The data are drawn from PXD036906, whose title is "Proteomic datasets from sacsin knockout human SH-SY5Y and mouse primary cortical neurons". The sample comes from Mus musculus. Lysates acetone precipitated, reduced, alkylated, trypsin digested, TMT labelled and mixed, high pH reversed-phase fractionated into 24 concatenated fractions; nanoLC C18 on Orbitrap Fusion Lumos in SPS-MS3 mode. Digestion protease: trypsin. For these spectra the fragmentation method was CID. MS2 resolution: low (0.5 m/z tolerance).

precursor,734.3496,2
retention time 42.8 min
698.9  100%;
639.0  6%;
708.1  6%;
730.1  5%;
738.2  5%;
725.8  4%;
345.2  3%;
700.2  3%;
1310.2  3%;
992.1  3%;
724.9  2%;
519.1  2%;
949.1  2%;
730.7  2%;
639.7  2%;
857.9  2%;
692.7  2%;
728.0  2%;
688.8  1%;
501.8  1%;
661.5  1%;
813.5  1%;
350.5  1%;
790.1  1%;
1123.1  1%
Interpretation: [TMT6plex]-DMYVPNPSC[Carbamidomethyl]R 99%
Modified residues: a TMT 6/10/11-plex tag on the N-terminus and carbamidomethylation on C9; Elemental formula: C59[13C]4H99N16[15N]O19S2; Theoretical neutral mass: 1466.6849 Da; Precursor mass error: -0.2 ppm; Matched intensity: 15%; Species: Mus musculus; Observed mass: 1466.685 Da
Annotated peaks: b3 639.0; y6 730.1; b4 738.2; b1 345.2; y8 992.1; y4 519.1